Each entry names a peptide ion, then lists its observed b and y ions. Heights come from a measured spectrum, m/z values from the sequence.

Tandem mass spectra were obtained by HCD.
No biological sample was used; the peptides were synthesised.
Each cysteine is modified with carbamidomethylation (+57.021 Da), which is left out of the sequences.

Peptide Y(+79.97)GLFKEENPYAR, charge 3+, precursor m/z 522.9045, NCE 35
175.119 17 y1
246.156 18 y2
253.640 30 y4++
301.058 14 b2
409.219 36 y3
414.142 15 b3
503.751 14 y8++
506.272 100 y4
561.211 5 b4
577.285 5 y9++
620.315 16 y5
662.338 4 y11++
749.358 9 y6
818.348 10 b6
878.400 21 y7
947.391 13 b7
1006.495 5 y8
1061.434 5 b8

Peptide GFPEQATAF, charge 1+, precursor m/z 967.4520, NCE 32
166.086 21 y1
205.097 13 b2
237.123 29 y2
302.150 39 b3
431.193 36 b4
537.267 32 y5
559.251 40 b5
630.288 56 b6
731.336 30 b7
763.362 100 y7
802.373 15 b8

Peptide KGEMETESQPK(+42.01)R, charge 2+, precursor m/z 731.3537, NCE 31
175.119 25 y1
186.124 5 b2
315.166 23 b3
442.277 68 y3
446.207 18 b4
570.336 16 y4
575.249 22 b5
657.368 58 y5
676.297 15 b6
786.410 40 y6
805.340 8 b7
887.458 98 y7
1016.501 67 y8
1020.430 22 b9
1147.541 58 y9
1276.584 23 y10
1287.589 6 b11
1333.605 100 y11

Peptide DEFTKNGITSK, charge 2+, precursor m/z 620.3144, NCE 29
147.113 27 y1
234.145 55 y2
245.077 100 b2
335.193 45 y3
392.145 27 b3
424.745 9 y8++
493.193 27 b4
498.280 100 y9++
505.298 27 y5
562.801 45 y10++
619.341 45 y6
747.436 36 y7
848.484 55 y8
995.552 27 y9

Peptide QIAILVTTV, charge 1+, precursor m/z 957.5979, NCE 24
242.150 6 b2
313.187 14 b3
320.182 4 y3
419.250 2 y4
426.271 39 b4
532.334 12 y5
539.355 58 b5
638.424 100 b6
645.418 9 y6
716.455 6 y7
739.471 49 b7
840.519 31 b8

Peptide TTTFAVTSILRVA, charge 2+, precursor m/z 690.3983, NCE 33
189.123 3 y2
203.103 15 b2
304.150 5 b3
345.224 12 y3
429.774 2 y8++
451.219 4 b4
458.309 16 y4
522.256 7 b5
571.393 12 y5
621.324 3 b6
645.874 2 b12++
658.425 34 y6
759.472 100 y7
858.541 79 y8
929.578 70 y9
1076.646 35 y10
1177.694 25 y11
1191.673 2 b11

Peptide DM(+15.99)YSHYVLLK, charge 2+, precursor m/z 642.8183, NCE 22
147.113 50 y1
263.070 100 b2
585.305 100 y9++
1022.567 100 y8
1025.440 50 b8
1138.524 50 b9

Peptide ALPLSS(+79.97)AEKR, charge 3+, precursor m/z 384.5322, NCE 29
175.119 100 y1
185.128 72 b2
303.214 86 y2
432.257 25 y3
484.234 68 y8++
503.294 34 y4
757.324 15 y6
870.408 12 y7

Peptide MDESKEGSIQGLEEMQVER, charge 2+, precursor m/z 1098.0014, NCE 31
175.119 32 y1
247.075 30 b2
304.162 17 y2
376.117 31 b3
403.230 14 y3
463.149 29 b4
531.289 16 y4
591.244 17 b5
662.329 28 y5
720.287 46 b6
777.308 15 b7
791.372 29 y6
864.340 12 b8
866.930 24 y15++
910.446 27 y16++
920.414 38 y7
974.968 21 y17++
977.424 13 b9
1032.481 5 y18++
1033.498 20 y8
1090.520 100 y9
1105.483 11 b10
1162.505 2 b11
1218.578 70 y10
1275.589 4 b12
1331.662 34 y11
1404.631 3 b13
1418.694 25 y12
1475.716 87 y13
1533.674 3 b14
1604.758 59 y14
1732.853 6 y15
1819.885 2 y16
1891.841 1 b17

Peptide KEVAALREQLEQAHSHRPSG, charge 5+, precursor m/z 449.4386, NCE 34
163.071 3 y2
214.629 2 b4++
258.145 22 b2
260.124 36 y3
277.146 9 y5++
306.689 2 b6++
320.662 7 y6++
357.213 72 b3
369.176 1 y10+++
384.740 8 b7++
389.191 63 y7++
406.871 1 y11+++
416.225 30 y4
424.710 42 y8++
428.250 52 b4
449.261 33 b8++
488.739 37 y9++
499.287 46 b5
513.291 93 b9++
544.605 16 y14+++
553.284 73 y5
569.833 15 b10++
582.299 47 y15+++
605.978 50 y16+++
609.802 14 y11++
629.658 11 y17+++
634.354 4 b11++
640.316 100 y6
777.375 29 y7
848.412 10 y8
976.471 2 y9
1025.574 2 b9